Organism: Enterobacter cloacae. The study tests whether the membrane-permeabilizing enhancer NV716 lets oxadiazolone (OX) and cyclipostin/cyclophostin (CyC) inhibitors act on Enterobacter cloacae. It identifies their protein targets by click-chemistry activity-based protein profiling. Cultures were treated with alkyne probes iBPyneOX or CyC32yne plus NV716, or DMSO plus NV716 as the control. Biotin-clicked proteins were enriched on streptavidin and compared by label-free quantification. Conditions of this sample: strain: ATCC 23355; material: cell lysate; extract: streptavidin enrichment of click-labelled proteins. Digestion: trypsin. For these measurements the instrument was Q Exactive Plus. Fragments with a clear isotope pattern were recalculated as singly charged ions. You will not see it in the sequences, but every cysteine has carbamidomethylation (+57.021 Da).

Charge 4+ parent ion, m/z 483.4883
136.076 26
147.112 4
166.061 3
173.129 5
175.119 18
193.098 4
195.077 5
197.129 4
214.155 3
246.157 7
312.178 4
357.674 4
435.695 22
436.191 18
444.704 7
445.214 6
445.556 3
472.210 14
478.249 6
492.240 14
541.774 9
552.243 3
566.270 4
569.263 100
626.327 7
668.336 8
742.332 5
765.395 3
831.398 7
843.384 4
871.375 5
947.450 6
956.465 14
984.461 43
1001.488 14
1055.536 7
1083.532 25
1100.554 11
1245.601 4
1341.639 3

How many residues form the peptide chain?
The peptide is 16 residues long.

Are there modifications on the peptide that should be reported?
None.

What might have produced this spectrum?
QLAHDGHEIVYVPCHR
Assignment confidence: 0.99

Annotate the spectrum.
136.076 immonium Y, 175.119 y1, 197.129 internal VP, 214.155 a2, 312.178 y2, 435.695 b8-H2O(2+), 436.191 b8-NH3(2+), 444.704 b8(2+), 472.210 y3, 492.240 b9-H2O(2+), 541.774 b10-H2O(2+), 552.243 y4-NH3, 569.263 y4, 668.336 y5, 742.332 b7-NH3, 831.398 y6, 871.375 b8-NH3, 984.461 b9-NH3, 1001.488 b9, 1083.532 b10-NH3, 1100.554 b10, 1245.601 b11-H2O

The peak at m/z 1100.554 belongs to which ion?
m/z 1100.554 is identified as b10, representing the first 10 residues (QLAHDGHEIV), charge 1+.

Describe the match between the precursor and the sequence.
The theoretical value, m/z 483.4890, yields a relative error of -1.4 ppm.

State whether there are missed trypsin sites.
No, none.